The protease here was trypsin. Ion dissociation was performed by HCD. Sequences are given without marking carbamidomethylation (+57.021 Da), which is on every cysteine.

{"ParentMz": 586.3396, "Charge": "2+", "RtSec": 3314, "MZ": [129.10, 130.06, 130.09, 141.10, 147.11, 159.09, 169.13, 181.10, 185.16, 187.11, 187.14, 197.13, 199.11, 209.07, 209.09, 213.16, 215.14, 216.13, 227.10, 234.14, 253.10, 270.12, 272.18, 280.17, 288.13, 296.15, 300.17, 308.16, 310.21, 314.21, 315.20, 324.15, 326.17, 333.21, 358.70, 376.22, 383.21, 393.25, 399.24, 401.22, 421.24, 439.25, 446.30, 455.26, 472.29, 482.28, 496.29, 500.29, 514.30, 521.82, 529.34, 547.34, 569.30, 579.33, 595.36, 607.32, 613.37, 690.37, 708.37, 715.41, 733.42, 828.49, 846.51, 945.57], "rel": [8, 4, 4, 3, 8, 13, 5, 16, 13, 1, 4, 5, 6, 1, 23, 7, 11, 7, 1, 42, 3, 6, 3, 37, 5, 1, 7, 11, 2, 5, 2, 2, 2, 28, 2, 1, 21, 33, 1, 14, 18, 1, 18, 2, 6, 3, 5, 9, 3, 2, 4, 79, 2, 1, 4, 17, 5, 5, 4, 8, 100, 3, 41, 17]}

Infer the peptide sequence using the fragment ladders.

The precursor appears at m/z 586.3396 with charge 2+; its neutral mass is 1170.665 Da.

Reading from the C-terminal end, the y series starts at water plus a proton (19.018):
y1 147.11: +128.09 = K
y2 234.14: +87.03 = S
y3 333.21: +99.07 = V
y4 446.30: +113.09 = L/I
y5 547.34: +101.04 = T
y6 733.42: +186.08 = W
y7 846.51: +113.09 = L/I
y8 945.57: +99.06 = V
Beyond the last y ion, up to the whole peptide (MH+): 226.10 = a gap (could be E + P, in either order)

b series | from N-terminus | start H+ (1.007):
b2 227.10: +226.09 = a gap (could be E + P, in either order)
b3 326.17: +99.07 = V
b4 439.25: +113.08 = L/I

Putting the steps together: {226.09}VLWTLVSK. This is not a full sequence. Each L may be isoleucine.

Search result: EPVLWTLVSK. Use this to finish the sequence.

- EP: calculated 226.095, observed 226.09
The peptide's calculated mass is 1170.665 Da.

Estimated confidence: 0.99
Fragment matches: y1-H2O 129.10, y1-NH3 130.09, y1 147.11, imm(W) 159.09, internal-PV-CO 169.13, internal-VL-CO 185.16, internal-VS 187.11, internal-TL-CO 187.14, internal-PV 197.13, a2 199.11, b2-H2O 209.09, internal-VL 213.16, internal-TL 215.14, y2-H2O 216.13, b2 227.10, y2 234.14, internal-WT-H2O 270.12, internal-LW-CO 272.18, internal-WT 288.13, internal-LW 300.17, b3-H2O 308.16, internal-PVL 310.21, internal-TLV 314.21, y3-H2O 315.20, b3 326.17, y3 333.21, y6-NH3²⁺ 358.70, internal-LWT-H2O 383.21, internal-VLW 399.24, internal-LWT 401.22, b4-H2O 421.24, b4 439.25, y4 446.30, internal-PVLW 496.29, internal-VLWT 500.29, internal-LWTL 514.30, y9²⁺ 521.82, y5-H2O 529.34, y5 547.34, b5-H2O 607.32, b6-H2O 708.37, y6-H2O 715.41, y6 733.42, y7-H2O 828.49, y7 846.51, y8 945.57